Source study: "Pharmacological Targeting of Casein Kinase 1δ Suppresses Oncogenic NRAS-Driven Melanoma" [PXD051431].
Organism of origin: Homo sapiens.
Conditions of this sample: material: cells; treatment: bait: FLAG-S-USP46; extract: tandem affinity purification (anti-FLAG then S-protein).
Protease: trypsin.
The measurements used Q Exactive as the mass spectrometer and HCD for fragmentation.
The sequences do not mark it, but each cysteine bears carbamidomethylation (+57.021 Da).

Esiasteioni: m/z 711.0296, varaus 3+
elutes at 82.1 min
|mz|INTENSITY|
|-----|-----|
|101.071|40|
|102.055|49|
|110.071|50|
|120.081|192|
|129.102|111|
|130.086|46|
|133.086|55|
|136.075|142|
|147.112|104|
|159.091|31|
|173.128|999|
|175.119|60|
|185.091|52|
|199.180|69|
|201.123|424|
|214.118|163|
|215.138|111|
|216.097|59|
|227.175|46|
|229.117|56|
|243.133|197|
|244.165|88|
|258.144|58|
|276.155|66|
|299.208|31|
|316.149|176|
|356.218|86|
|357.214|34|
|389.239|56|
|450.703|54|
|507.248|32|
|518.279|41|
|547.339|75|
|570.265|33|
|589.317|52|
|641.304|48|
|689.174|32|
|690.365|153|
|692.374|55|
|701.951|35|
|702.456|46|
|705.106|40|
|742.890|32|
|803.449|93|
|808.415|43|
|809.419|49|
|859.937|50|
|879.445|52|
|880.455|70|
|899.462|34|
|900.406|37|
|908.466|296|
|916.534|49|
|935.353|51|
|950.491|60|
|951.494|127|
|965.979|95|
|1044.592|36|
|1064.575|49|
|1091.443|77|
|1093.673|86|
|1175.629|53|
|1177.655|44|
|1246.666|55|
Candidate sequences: {"SLDPSFTHAMQLLTAEIEK": 0.99}
Mass error: +0.1 ppm
Matched intensity: 68%
Specificity: one end was not made by the enzyme
Order taken from the database: S1-L2, S5-F6, T7-H8
Annotation: 147.11 is y1 | 276.16 is y2 | 389.24 is y3 | 518.28 is y4 | 589.32 is y5 | 690.37 is y6 | 803.45 is y7 | 916.53 is y8 | 1044.59 is y9 | 1175.63 is y10 | 1246.67 is y11 | 742.89 is y13^2+ | 859.94 is y15^2+ | 908.47 is y16^2+ | 965.98 is y17^2+ | 201.12 is b2 | 316.15 is b3 | 129.10 is y1-H2O | 130.09 is y1-NH3 | 258.14 is y2-H2O | 899.46 is y16-H2O^2+ | 173.13 is a2 | 185.09 is int(PS) | 199.18 is int(LL-CO) | 215.14 is int(LT) | 227.18 is int(LL) | 229.12 is int(LD) | 243.13 is int(EI) | 570.27 is int(PSFTH) | 641.30 is int(PSFTHA) | 101.07 is immonium Q | 102.06 is immonium E | 110.07 is immonium H | 120.08 is immonium F